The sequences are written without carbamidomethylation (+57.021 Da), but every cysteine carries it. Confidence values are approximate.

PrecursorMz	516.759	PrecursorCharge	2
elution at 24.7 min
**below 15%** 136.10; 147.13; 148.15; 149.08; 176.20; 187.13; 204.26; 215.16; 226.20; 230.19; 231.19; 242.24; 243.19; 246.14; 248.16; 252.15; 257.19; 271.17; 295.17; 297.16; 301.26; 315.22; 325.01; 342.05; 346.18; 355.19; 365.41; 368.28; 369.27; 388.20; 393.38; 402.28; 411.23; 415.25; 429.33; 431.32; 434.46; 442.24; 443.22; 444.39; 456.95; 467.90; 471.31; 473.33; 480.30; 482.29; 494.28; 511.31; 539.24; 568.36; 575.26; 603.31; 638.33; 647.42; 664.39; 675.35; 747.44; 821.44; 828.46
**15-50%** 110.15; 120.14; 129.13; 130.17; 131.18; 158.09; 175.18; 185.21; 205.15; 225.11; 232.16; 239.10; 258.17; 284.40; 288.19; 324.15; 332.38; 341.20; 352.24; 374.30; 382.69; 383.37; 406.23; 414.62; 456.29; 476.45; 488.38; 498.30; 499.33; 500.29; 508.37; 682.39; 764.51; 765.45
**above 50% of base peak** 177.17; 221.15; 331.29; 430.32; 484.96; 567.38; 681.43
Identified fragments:
175.18  y1 +R
232.16  y2 +G
331.29  y3 +V
430.32  y4 +V
567.38  y5 +H
284.40  y5++
681.43  y6 +N
828.46  y7 +M[+15.9949]
205.15  b2 +GF
352.24  b3 +M[+15.9949]
603.31  b5 +NH
158.09  y1-NH3
215.16  y2-NH3
664.39  y6-NH3
187.13  b2-H2O
177.17  a2
324.15  a3
110.15  imm H
120.14  imm F
431.32  y4 iso1
568.36  y5 iso1
682.39  y6 iso1
Assignment: GFM[+15.9949]NHVVGR
Assignment confidence: high
Chemical formula: C44H69N15O12S | Precursor neutral mass: 1031.503 Da | Residues the ladder does not order: G1-F2

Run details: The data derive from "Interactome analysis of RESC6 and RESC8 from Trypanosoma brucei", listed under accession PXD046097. Taxon: Trypanosoma brucei. The study asks how the organizer protein RESC14 shapes protein interactions within the RNA editing substrate binding complex in Trypanosoma brucei mitochondria. RESC6 and RESC8 were TurboID-tagged in a RESC14 RNAi background, biotinylated mitochondrial proteins were pulled down with streptavidin, and the parental 29-13 cells served as the negative control. The digestion used trypsin. Instrument used: Orbitrap Fusion Lumos. Fragmentation used: HCD. The fragment scans are low resolution (about ±0.5 m/z).